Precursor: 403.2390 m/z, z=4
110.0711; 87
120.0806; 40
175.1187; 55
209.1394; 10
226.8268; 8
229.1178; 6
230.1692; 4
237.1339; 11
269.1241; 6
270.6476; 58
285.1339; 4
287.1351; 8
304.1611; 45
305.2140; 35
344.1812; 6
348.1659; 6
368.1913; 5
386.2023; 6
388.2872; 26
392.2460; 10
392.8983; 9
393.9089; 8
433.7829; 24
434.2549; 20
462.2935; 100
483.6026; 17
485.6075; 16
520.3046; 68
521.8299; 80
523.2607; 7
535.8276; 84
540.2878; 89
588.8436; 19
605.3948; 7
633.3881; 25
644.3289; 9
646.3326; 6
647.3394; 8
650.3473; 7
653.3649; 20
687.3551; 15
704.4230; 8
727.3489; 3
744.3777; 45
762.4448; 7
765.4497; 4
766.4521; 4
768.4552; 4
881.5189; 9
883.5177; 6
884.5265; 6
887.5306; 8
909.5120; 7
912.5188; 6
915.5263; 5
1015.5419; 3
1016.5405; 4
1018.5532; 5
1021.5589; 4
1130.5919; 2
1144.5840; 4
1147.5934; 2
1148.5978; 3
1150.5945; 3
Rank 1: [+304.2071]-EK[+304.2071]GFHVER
Estimated probability: 99%
Chemical formula: C60[13C]14H118N16[15N]4O19
Backbone bonds with an ion: 6 of 7
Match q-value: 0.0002
Observed mass: 1608.927 Da
Marked peaks: immonium H 110.0711 | immonium F 120.0806 | y1 175.1187 | int HV-28 209.1394 | int VE 229.1178 | int HV 237.1339 | y4^2+ 270.6476 | int FH 285.1339 | y2-17 287.1351 | y2 304.1611 | intact tag 305.2140 | y5^2+ 344.1812 | y3-17 386.2023 | y7^3+ 392.8983 | b2^2+ 433.7829 | b1 434.2549 | b3^2+ 462.2935 | y4-17 523.2607 | b4^2+ 535.8276 | y4 540.2878 | y7^2+ 588.8436 | y5 687.3551 | y6-17 727.3489 | y6 744.3777

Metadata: Peptides were produced with trypsin as the protease. Measured on Orbitrap Fusion Lumos.